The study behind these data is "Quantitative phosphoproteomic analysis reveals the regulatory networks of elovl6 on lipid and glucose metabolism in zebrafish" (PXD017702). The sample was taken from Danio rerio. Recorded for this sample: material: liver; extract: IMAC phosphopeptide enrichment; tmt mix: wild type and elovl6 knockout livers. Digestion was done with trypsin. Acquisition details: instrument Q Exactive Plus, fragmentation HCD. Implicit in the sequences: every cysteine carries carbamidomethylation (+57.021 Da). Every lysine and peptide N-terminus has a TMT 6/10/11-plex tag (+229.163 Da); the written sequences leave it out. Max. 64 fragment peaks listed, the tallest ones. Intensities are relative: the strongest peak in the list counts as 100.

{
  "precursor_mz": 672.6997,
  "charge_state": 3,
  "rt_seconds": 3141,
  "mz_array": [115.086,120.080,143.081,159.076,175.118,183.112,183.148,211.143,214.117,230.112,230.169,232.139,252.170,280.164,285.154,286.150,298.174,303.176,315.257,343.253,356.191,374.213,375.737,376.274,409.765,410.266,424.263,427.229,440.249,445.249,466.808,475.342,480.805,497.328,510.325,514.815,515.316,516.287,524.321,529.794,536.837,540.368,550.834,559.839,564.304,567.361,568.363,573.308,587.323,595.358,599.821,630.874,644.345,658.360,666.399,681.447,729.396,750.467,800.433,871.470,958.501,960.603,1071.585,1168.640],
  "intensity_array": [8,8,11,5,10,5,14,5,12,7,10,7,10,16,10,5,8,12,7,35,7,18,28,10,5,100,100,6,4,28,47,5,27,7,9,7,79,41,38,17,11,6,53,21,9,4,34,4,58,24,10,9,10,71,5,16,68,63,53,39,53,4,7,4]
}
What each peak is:
y8+: 658.360
y9+: 729.396
b6-H3PO4+: 750.467
y7+: 587.323
y12+: 958.501
y10+: 800.433
y6+: 516.287
y11+: 871.470
b1+: 343.253
b4+: 568.363
y5+: 445.249
y4+: 374.213
b5+: 681.447
internal PLS-H2O: 280.164
internal PL-CO: 183.148
y3+: 303.176
internal AAA: 214.117
internal AA: 143.081
whole tag: 230.169
internal AAAA: 285.154
y1+: 175.118
internal PLS: 298.174
internal AA-CO: 115.086
b3+: 497.328
a1+: 315.257
internal SAA: 230.112
y2+: 232.139
y13+: 1071.585
a4+: 540.368
internal SA: 159.076
y3-NH3+: 286.150
internal PL: 211.143
b8-H3PO4+: 960.603
y14+: 1168.640
internal PLSAA: 440.249
Top hit: IPGALS(ph)PLSAAAAAAAAAGR (secure)
Theoretical neutral mass: 2015.0768 Da
Bonds covered: 18 of 19
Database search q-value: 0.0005
Taxon: Danio rerio
Observed mass: 2015.077 Da